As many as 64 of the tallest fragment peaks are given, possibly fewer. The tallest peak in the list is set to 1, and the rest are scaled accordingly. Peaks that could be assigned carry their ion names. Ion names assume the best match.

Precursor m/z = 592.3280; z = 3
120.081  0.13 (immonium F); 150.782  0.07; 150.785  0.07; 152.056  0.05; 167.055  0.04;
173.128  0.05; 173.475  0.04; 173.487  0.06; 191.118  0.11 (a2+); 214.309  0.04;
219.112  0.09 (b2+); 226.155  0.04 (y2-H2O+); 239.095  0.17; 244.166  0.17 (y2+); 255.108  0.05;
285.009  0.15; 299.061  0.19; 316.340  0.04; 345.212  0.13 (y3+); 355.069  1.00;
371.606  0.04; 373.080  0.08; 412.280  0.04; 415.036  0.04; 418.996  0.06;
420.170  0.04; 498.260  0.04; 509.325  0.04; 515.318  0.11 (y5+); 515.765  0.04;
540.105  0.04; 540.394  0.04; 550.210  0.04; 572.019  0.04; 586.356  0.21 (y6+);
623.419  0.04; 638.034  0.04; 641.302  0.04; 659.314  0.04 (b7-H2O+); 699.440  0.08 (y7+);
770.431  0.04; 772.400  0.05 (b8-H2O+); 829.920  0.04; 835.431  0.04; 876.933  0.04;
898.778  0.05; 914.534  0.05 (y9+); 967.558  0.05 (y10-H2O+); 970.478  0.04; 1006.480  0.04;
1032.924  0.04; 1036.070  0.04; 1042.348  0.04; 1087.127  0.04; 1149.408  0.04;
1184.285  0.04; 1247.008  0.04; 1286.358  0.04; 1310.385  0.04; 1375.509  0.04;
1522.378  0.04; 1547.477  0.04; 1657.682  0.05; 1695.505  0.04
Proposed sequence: FANGTVSIANTLAGLTPK
Confidence: 0.90
Monoisotopic mass: 1773.9625 Da
Error: -0.2 ppm
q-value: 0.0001
Precursor neutral mass: 1773.962 Da
Order not shown by the fragments: F1-A2, N3-A9, N10-T11, G14-L15, P17-K18

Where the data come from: The biological material was derived from Chlamydomonas reinhardtii. Sample details: material: soluble secretome of mating gametes; extract: SDS-PAGE gel slice, tryptic digest. The proteins were cleaved with trypsin. For these measurements the instrument was Orbitrap Fusion.